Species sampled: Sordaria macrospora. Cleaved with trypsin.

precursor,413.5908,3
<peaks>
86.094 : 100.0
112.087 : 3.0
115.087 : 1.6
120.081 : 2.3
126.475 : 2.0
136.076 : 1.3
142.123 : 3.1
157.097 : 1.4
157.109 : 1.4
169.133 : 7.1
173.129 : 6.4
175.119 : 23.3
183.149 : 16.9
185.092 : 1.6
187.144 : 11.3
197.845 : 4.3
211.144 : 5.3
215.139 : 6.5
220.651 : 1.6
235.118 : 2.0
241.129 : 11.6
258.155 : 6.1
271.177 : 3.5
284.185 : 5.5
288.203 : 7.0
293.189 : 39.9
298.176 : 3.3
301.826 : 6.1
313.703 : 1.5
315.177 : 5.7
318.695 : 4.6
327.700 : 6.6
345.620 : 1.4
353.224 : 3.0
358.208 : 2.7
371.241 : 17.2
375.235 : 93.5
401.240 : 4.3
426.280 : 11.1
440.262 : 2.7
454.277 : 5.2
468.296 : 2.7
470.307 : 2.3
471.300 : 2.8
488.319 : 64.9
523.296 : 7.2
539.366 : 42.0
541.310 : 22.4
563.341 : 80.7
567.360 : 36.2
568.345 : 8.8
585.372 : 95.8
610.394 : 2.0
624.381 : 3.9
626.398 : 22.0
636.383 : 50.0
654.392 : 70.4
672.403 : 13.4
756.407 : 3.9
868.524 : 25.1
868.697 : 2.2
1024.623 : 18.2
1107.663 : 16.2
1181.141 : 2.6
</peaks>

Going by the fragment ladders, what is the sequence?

The precursor has m/z 413.5908 and charge 3+, which gives a neutral mass of 1237.751 Da.

For the y series, read from the C-terminus and start from water plus a proton (19.018):
y1 175.119: +156.101 = R
y2 288.203: +113.084 = L/I
y3 375.235: +87.032 = S
y4 488.319: +113.084 = L/I
y5 585.372: +97.053 = P
y6 672.403: +87.031 = S
y8 868.524: +196.121 = a gap, perhaps P + V
y9 1024.623: +156.099 = R
Last y ion to MH+: 214.13 = a gap, perhaps L/I + T

In the b series, reading runs from the N-terminus and begins at a proton (1.007):
b2 215.139: +214.132 = a gap, perhaps L/I + T
b3 371.241: +156.102 = R
b4 468.296: +97.055 = P
b5 567.360: +99.064 = V
b6 654.392: +87.032 = S

Combined: <gap 214.132>RPVSPLSLR. These steps give only the mass of each gap. Leu and Ile weigh the same, so both are written L.

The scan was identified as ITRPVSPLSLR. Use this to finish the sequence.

214.132: IT, 214.132 by calculation
Whole peptide: calculated 1237.751 Da, measured 1237.751.

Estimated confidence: 99%
Assigned peaks:
imm(L/I) 86.094
imm(R-NH3) 112.087
SP-CO internal 157.097
y(1)-H2O 157.109
y(1) 175.119
PL-CO internal 183.149
SP internal 185.092
a(2) 187.144
PL internal 211.144
b(2) 215.139
TR internal 258.155
y(2)-NH3 271.177
b(5) 2+ 284.185
y(2) 288.203
y(5) 2+ 293.189
SPL internal 298.176
b(6)-H2O 2+ 318.695
b(6) 2+ 327.700
y(3)-NH3 358.208
b(3) 371.241
y(3) 375.235
RPVS internal 440.262
TRPV internal 454.277
b(4) 468.296
y(4)-H2O 470.307
y(4) 488.319
a(5) 539.366
y(10) 2+ 563.341
b(5) 567.360
y(5)-NH3 568.345
y(5) 585.372
a(6) 626.398
b(6)-H2O 636.383
b(6) 654.392
y(6) 672.403
y(8) 868.524
y(9) 1024.623
y(10)-H2O 1107.663